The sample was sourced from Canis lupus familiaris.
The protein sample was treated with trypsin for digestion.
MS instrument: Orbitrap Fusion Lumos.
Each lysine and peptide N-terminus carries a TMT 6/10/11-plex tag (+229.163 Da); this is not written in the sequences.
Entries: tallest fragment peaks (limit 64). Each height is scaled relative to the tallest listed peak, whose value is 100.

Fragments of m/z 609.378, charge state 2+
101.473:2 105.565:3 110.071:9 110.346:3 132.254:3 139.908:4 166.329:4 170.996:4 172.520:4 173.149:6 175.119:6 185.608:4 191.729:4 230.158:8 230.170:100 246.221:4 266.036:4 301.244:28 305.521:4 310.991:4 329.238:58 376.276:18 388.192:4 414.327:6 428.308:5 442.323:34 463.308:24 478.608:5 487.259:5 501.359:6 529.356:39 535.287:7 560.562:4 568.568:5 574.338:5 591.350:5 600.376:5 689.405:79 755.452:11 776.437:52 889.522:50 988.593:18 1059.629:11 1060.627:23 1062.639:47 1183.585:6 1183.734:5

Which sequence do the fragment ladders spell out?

The precursor is at m/z 609.378, its charge is 2+, and its neutral mass is 1216.741 Da.

Series: y; read from: C-terminus; start: water plus a proton (19.018):
y1 376.276: +357.258 = K(+229.16)
y2 463.308: +87.032 = S
y4 689.405: +226.097 = tentatively E + P, order unknown
y5 776.437: +87.032 = S
y6 889.522: +113.085 = L/I
From the last y ion up to MH+: 328.23 = V with the terminal +229.16

b series read N-terminus first; origin at a proton (1.007):
b1 329.238: +328.231 = V with the terminal +229.16
b2 442.323: +113.085 = L/I
b3 529.356: +87.033 = S
b5 755.452: +226.096 = tentatively E + P, order unknown
Spacing between the final b ion and MH+ minus water: 444.29 = tentatively K(+229.16) + S, order unknown

Result: VLS[226.096 Da]SK, incomplete where a mass is shown. I and L are not distinguished.

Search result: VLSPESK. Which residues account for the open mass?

PE accounts for the 226.096 gap (calc. 226.095).
Peptide mass: 1216.743 Da (calculated).

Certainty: 0.98
Peak assignments:
m/z 230.170: intact tag
m/z 301.244: a1
m/z 329.238: b1
m/z 376.276: y1
m/z 414.327: a2
m/z 442.323: b2
m/z 463.308: y2
m/z 501.359: a3
m/z 529.356: b3
m/z 574.338: y3-H2O
m/z 600.376: prec-H2O++
m/z 689.405: y4
m/z 755.452: b5
m/z 776.437: y5
m/z 889.522: y6